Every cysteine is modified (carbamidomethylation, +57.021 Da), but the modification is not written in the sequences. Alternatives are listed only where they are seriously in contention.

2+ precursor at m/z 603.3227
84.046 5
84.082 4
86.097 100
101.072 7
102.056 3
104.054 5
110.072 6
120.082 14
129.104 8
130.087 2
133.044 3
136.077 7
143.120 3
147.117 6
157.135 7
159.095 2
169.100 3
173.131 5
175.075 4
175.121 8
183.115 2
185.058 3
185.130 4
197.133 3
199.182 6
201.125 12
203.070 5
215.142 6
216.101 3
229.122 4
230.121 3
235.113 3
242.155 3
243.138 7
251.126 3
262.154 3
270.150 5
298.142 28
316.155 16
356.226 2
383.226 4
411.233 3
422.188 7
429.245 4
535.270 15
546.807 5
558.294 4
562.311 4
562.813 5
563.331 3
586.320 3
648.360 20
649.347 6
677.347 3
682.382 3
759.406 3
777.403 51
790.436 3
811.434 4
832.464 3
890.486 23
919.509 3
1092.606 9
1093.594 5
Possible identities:
1) DSLIEIICSR	99%
Modified residues: only the fixed ones
Calculated mass: 1204.6122 Da
Precursor mass error: +15.5 ppm
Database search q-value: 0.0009
Precursor neutral mass: 1204.631 Da
Cleavage: one end was not made by the enzyme
Order taken from the database: D1-S2
Fragment matches: y1 (175.12), y2 (262.15), y3 (422.19), y4 (535.27), y5 (648.36), y6 (777.40), y7 (890.49), b2 (203.07), b3 (316.16), b4 (429.25), b2-H2O (185.06), b3-H2O (298.14), b4-H2O (411.23), a2 (175.08), internal-SL-CO (173.13), internal-SL-H2O (183.12), internal-SL (201.13), internal-IE-CO (215.14), internal-IE (243.14), immonium E-H2O (84.05), immonium L/I (86.10), immonium E (102.06), immonium C(cam) (133.04)

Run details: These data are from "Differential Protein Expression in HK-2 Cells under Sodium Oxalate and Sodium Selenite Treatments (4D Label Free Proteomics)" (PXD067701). The sample analysed here came from Homo sapiens. Recorded for this sample: strain: HK-2; material: cells. Cleaved with trypsin. Spectra were acquired by HCD fragmentation; the instrument was Q Exactive.